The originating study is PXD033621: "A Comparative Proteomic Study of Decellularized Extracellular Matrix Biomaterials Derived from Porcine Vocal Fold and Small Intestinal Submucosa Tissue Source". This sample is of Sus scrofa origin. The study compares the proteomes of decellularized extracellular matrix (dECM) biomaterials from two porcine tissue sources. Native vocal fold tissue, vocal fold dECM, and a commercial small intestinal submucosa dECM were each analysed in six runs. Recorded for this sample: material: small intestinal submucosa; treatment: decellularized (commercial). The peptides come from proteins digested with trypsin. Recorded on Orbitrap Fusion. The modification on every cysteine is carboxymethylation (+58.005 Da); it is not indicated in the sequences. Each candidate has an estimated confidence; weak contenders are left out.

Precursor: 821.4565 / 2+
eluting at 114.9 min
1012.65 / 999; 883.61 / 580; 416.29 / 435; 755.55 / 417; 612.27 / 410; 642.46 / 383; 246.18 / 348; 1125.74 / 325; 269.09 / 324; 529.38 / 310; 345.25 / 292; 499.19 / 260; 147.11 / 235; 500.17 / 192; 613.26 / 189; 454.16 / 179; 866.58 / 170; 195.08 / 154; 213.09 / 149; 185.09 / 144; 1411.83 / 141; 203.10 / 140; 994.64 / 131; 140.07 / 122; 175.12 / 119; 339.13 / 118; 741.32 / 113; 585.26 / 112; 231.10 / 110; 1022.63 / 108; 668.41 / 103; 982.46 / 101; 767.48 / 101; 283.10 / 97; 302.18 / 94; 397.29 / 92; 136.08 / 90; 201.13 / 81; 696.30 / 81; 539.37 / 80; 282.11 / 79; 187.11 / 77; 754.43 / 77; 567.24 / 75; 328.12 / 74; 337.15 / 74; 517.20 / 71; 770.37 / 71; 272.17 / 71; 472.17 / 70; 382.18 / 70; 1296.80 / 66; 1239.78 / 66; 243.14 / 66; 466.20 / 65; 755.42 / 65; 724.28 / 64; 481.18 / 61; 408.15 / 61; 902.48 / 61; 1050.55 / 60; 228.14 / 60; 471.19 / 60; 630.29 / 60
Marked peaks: 147.11 y1, 203.10 a2, 213.09 b2-H2O, 228.14 internal-NL, 231.10 b2, 243.14 internal-LE, 246.18 y2, 328.12 b3-H2O, 345.25 y3, 397.29 internal-LLAV, 416.29 y4, 499.19 b5-H2O, 500.17 b5-NH3, 517.20 b5, 529.38 y5, 612.27 b6-H2O, 630.29 b6, 642.46 y6, 741.32 b7-H2O, 755.55 y7, 866.58 y8-NH3, 883.61 y8, 982.46 b9-H2O, 994.64 y9-H2O, 1012.65 y9, 1125.74 y10, 1239.78 y11, 1296.80 y12, 1411.83 y13
Interpretation: ETS[Formyl]GNLEQLLLAVVK
Confidence in the match: 0.90
Mods: formylation on S3
Chemical formula: C72H124N18O25
Monoisotopic mass: 1640.8985 Da
Error: -0.0 ppm
Intensity explained: 66%
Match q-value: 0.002
Neutral mass: 1640.898 Da
Order taken from the database: E1-T2